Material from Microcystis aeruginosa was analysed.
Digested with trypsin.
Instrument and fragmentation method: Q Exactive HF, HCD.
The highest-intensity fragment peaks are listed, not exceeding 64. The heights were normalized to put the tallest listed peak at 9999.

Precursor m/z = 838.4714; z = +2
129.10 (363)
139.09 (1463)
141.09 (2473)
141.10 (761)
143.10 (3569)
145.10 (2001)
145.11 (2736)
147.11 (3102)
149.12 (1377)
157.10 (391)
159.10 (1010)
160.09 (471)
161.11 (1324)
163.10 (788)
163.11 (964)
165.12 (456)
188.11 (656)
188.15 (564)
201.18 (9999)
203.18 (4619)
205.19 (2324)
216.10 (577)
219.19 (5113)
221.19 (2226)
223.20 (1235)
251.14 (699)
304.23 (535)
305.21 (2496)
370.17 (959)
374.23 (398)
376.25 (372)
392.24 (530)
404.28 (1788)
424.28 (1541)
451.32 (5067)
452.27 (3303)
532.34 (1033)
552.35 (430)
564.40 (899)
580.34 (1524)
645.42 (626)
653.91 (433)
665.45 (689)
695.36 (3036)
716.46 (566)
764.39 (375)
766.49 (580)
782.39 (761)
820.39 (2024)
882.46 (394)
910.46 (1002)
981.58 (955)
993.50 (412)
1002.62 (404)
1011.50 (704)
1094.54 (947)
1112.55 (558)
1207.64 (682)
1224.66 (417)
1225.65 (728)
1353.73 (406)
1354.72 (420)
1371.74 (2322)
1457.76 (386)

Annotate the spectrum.
451.32 y1 +K[iTRAQ8plex] | 564.40 y2 +I | 665.45 y3 +T | 766.49 y4 +T | 981.58 y6 +SQ | 1224.66 y8 +QD | 452.27 b1 +[iTRAQ8plex]-F | 580.34 b2 +Q | 695.36 b3 +D | 782.39 b4 +S | 910.46 b5 +Q | 1011.50 b6 +T | 1112.55 b7 +T | 764.39 b4-H2O | 993.50 b6-H2O | 1094.54 b7-H2O | 424.28 a1 | 552.35 a2 | 882.46 a5 | 305.21 intact tag

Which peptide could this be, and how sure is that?
[iTRAQ8plex]-FQDSQTTIK[iTRAQ8plex] (99%)

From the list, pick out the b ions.
b1, b2, b3, b4, b5, b6 and b7.

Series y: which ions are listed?
y1, y2, y3, y4, y6 and y8.